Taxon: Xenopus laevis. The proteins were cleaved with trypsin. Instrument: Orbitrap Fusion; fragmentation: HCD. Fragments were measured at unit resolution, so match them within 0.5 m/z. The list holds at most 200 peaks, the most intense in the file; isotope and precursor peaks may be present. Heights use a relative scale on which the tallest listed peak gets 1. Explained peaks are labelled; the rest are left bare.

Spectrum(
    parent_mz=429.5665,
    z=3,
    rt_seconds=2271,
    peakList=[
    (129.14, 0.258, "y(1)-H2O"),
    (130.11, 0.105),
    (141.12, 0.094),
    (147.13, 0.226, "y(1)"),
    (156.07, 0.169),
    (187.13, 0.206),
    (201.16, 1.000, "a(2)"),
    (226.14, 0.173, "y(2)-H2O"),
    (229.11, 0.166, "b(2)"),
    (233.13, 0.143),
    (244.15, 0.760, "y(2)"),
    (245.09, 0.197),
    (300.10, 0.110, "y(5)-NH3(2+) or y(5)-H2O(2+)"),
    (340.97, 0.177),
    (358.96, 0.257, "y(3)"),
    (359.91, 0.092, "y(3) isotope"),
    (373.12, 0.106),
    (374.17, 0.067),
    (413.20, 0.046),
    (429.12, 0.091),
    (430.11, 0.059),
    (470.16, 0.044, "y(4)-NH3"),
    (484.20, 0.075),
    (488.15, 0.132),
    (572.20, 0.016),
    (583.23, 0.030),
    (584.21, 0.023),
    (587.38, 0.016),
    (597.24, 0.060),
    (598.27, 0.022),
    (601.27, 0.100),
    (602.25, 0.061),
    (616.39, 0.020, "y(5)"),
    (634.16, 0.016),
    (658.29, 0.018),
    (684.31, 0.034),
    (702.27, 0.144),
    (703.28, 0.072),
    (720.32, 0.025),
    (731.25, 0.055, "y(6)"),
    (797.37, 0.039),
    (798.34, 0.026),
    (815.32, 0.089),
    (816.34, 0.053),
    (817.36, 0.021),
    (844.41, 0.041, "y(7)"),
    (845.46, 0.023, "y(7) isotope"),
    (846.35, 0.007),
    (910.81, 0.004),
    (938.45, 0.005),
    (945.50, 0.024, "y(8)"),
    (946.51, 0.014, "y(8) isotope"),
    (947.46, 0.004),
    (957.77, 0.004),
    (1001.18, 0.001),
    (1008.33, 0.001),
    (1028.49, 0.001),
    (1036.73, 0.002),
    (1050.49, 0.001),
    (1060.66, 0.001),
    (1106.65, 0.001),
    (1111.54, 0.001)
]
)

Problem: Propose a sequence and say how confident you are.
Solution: DLLTLDEKDPK - fairly high, 90%; else KETEVDPDILK - very low, 5%
More than one peptide fits the precursor and some of the fragments.

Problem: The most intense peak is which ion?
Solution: m/z 201.16 is identified as a(2), representing the first 2 residues (DL), charge 1+, minus CO.